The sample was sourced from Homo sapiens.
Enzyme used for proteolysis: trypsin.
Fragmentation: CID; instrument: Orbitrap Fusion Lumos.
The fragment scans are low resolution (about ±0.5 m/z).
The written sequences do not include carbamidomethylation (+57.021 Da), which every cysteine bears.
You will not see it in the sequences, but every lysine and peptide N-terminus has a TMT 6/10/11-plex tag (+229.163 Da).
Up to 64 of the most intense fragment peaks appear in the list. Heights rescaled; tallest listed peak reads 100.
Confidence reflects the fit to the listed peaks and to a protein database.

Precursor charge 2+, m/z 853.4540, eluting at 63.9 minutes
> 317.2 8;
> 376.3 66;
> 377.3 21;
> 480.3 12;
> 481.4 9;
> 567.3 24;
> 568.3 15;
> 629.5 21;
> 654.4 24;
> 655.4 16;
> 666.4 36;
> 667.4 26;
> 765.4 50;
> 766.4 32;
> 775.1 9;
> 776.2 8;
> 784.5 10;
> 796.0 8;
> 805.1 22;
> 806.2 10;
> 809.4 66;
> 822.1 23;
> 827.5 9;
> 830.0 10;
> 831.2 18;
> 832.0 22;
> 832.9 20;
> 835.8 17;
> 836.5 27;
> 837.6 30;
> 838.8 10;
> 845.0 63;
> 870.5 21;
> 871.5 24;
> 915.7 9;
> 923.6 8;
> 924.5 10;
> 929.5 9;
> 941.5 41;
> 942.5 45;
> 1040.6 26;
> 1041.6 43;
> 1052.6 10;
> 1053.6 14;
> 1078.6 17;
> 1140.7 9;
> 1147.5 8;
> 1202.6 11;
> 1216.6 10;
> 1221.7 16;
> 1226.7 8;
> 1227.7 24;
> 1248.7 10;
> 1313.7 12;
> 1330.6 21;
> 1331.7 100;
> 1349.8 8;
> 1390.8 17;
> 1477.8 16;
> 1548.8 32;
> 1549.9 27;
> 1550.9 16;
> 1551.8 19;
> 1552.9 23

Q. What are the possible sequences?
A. SYSVVASEYDK - 0.99

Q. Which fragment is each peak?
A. y1 (376.3); b5 (765.4); y6 (941.5); b4 (666.4); b5 13C (766.4); b6 (836.5); y7 (1040.6); y3 (654.4); b3 (567.3); b10 (1330.6); y1 13C (377.3); y5 (870.5); b2 (480.3); b8 (1052.6); y6-NH3 (924.5); b1 (317.2); b7 (923.6); y9 (1226.7)

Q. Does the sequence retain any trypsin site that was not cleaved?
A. Count: 0.